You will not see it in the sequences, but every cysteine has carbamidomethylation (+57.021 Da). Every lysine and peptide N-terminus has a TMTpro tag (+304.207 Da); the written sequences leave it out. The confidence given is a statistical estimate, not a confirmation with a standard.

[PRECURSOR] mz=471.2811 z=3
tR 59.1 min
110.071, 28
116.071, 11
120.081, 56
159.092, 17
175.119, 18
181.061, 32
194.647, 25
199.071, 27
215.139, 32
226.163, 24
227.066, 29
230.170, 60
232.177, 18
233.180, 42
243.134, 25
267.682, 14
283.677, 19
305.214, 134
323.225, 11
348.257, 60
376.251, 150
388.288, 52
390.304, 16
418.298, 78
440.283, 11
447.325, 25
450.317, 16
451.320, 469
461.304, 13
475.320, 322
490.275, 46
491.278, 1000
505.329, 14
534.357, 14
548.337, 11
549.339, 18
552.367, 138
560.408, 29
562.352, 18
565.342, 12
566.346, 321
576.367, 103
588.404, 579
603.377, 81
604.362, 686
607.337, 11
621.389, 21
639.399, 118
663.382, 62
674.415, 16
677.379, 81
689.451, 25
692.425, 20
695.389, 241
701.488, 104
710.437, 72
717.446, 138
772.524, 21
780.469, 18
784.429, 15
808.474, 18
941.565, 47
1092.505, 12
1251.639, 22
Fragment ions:
451.32	y1 +K
226.16	y1(2+)
566.35	y2 +D
283.68	y2(2+)
695.39	y3 +E
808.47	y4 +L
376.25	b1 +A
491.28	b2 +D
604.36	b3 +I
717.45	b4 +L
548.34	y2-18
677.38	y3-18
348.26	a1
576.37	a3
689.45	a4
215.14	internal LE-28
243.13	internal LE
305.21	tag ion
Proposed sequence: ADILEDK
Confidence: fairly confident, 95%
Modifications: only the fixed ones; Monoisotopic mass: 1410.8215 Da; Matched intensity: 59%; Bond coverage: 6 of 6; Observed mass: 1410.821 Da; Stretches of unproven order: none
Likely co-fragmented peptide: AVLIASTK (3+), giving b2 475.32, y2 552.37, b3 588.40, y3 639.40, b4 701.49, y4 710.44, b5 772.52

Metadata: Source species: Rattus norvegicus. Recorded for this sample: material: hippocampus; time: aged (70 weeks old at start); tmt mix: ethanol gavage and water gavage rats; fraction: 19. The peptides come from proteins digested with trypsin. Which instrument? Q Exactive HF.